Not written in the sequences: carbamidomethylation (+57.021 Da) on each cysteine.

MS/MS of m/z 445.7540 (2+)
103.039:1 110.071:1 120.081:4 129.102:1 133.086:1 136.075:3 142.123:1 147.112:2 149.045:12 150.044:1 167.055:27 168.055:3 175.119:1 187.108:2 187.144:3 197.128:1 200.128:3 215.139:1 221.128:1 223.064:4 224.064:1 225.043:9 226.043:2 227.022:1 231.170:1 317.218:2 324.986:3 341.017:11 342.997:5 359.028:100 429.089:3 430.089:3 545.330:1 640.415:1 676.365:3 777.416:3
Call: LTMLDGLK 90%
Mods: none; Chemical formula: C39H71N9O12S; Theoretical neutral mass: 889.4943 Da; Backbone bonds with an ion: 5 of 7; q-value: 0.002; Source protein: (3R)-3-[(carboxymethyl)amino]fatty acid oxygenase/decarboxylase (Rv0097, P9WG83); Protein positions: 276-283; Protein's organism: Mycobacterium tuberculosis; Residues whose order the peaks leave open: L4-D5, G6-L7
Matched peaks:
147.11: y1 +K
317.22: y3 +GL
545.33: y5 +LD
676.37: y6 +M
777.42: y7 +T
215.14: b2 +LT
129.10: y1-H2O
197.13: b2-H2O
187.14: a2

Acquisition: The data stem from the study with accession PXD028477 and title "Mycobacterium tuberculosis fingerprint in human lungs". The study's record names Homo sapiens and Mycobacterium tuberculosis H37Rv. The protease used was trypsin. The experiment used Q Exactive HF-X as its mass spectrometer.